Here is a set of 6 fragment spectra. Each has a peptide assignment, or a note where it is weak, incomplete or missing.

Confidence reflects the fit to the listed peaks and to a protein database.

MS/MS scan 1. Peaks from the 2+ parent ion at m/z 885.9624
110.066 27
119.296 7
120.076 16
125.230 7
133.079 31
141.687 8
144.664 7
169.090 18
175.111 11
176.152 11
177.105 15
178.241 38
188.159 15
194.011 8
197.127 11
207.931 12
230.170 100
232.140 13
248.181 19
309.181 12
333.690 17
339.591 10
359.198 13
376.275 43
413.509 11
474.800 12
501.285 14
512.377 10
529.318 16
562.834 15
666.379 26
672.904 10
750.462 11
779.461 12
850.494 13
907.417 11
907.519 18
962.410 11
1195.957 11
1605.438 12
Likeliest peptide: no peptide assigned

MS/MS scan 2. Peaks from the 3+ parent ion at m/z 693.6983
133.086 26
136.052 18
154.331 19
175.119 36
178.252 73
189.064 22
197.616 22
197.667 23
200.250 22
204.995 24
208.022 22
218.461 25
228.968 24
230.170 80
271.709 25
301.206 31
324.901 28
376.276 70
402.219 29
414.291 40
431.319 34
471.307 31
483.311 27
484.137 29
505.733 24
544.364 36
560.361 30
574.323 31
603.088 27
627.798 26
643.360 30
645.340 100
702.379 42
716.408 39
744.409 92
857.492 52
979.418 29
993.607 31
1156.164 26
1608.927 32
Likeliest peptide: no peptide assigned

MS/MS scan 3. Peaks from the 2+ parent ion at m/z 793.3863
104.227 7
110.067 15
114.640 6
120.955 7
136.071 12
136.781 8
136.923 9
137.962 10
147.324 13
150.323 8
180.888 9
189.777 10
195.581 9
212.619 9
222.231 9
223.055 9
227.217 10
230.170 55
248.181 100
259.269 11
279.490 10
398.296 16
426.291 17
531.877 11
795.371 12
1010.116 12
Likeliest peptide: none found

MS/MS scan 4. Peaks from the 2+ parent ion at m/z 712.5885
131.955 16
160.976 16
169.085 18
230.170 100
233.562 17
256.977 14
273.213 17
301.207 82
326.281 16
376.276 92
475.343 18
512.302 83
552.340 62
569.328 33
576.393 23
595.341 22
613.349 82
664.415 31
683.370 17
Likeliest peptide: none found

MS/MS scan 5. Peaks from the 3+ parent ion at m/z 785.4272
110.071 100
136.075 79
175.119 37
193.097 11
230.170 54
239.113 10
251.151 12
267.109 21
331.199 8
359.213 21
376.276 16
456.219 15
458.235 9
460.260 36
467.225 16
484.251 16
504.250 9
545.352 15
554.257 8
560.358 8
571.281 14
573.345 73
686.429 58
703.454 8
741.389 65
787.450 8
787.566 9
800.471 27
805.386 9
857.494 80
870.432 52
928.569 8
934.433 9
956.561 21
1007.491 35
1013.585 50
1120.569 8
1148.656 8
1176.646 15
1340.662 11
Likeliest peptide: no confident match

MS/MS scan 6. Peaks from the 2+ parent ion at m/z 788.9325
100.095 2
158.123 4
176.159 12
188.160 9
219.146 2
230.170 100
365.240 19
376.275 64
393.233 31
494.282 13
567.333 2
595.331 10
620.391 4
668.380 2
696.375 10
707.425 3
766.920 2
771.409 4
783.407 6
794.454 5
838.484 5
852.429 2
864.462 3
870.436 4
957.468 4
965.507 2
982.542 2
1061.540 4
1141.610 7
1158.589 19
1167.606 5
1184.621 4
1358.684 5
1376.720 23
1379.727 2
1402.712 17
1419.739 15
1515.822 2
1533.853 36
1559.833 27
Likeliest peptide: [TMT6plex]-YRQGFTTRYR (confidence 65%)
Fragment annotation: whole tag at 230.170, b1 at 393.233, a1 at 365.240, y3 at 494.282, y4 at 595.331, y5 at 696.375, y9-17 at 1167.606, y9 at 1184.621, b5-17 at 864.462, b6 at 982.542, b6-17 at 965.507

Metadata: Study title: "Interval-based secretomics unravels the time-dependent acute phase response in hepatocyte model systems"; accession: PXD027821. The origin of the sample is Homo sapiens. The study measures time-resolved protein secretion of the hepatocyte cell lines HepG2 and HepaRG after acute-phase stimulation with IL1b or IL6, using short serum-free collection windows over several days. It also tests ADAM and matrix metalloprotease inhibitors, such as TAPI-0, for their effect on cell surface shedding. Samples were multiplexed with TMT labels. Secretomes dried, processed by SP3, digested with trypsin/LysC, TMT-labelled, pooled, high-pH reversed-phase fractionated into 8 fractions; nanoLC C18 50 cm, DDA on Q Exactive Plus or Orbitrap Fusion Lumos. The enzyme used for digestion was trypsin.